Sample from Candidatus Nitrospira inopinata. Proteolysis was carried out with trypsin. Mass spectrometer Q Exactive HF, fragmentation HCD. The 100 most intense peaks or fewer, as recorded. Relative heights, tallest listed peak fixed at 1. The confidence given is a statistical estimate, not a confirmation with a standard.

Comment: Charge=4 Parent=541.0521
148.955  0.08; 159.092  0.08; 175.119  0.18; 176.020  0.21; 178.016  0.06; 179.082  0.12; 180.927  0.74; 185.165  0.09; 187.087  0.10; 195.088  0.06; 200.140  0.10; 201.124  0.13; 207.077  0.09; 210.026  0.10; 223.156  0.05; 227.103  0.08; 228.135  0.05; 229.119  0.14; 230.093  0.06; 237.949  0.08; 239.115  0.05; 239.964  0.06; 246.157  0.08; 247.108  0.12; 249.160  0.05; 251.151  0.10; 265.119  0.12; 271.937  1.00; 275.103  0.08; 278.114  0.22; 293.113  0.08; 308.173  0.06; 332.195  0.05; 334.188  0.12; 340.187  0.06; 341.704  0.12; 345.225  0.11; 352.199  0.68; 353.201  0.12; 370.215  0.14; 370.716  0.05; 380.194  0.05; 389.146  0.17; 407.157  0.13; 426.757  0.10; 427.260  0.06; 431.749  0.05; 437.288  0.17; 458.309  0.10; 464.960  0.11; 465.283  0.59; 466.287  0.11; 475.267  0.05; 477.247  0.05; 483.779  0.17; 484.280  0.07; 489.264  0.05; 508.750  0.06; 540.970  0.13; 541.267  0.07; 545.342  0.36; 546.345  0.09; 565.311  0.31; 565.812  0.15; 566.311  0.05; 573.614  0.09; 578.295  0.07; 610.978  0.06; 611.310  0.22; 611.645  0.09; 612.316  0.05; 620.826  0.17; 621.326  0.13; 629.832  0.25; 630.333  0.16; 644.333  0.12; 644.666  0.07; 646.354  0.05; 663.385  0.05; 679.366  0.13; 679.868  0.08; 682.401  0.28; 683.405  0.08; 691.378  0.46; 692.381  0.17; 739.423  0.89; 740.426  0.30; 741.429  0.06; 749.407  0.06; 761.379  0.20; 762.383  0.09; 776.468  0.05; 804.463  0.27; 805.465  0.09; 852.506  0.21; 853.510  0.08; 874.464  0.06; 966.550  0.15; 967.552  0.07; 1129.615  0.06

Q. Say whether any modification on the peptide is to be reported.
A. No modifications to list.

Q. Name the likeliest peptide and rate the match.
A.
* LTHIPEIVEYNIGHSIVAR	99%

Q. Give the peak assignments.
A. y1 (175.119) | y2 (246.157) | y3 (345.225) | y4 (458.309) | y5 (545.342) | y6 (682.401) | y6²⁺ (341.704) | y7 (739.423) | y7²⁺ (370.215) | y8 (852.506) | y8²⁺ (426.757) | y9 (966.550) | y9²⁺ (483.779) | y10 (1129.615) | y10²⁺ (565.311) | y11²⁺ (629.832) | y12²⁺ (679.366) | b3 (352.199) | b4 (465.283) | b6 (691.378) | b7 (804.463) | y9-NH3²⁺ (475.267) | y11-H2O²⁺ (620.826) | b3-H2O (334.188) | a4 (437.288) | a6 (663.385) | a7 (776.468) | internal GH (195.088) | internal NI-CO (200.140) | internal SI (201.124) | internal HI-CO (223.156) | internal PE (227.103) | internal NI (228.135) | internal VE (229.119) | internal TH (239.115) | internal HI (251.151) | internal EY-CO (265.119) | internal EY-H2O (275.103) | internal YN (278.114) | internal EY (293.113) | internal IGH (308.173) | internal IPE (340.187) | internal EYN-H2O (389.146) | internal EYN (407.157) | internal HIPE (477.247) | b3+i (353.201) | y7²⁺+i (370.716) | y8²⁺+i (427.260) | b4+i (466.287) | y9²⁺+i (484.280) | y5+i (546.345) | y10²⁺+i (565.812) | y10²⁺+2i (566.311) | y11-H2O²⁺+i (621.326) | y11²⁺+i (630.333) | y12²⁺+i (679.868) | y6+i (683.405) | b6+i (692.381) | y7+i (740.426) | y7+2i (741.429) | b7+i (805.465) | y8+i (853.510) | y9+i (967.552)

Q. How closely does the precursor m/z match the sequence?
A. Calculated m/z 541.0496 implies an error of +4.7 ppm.

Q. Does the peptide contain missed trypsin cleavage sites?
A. It has none.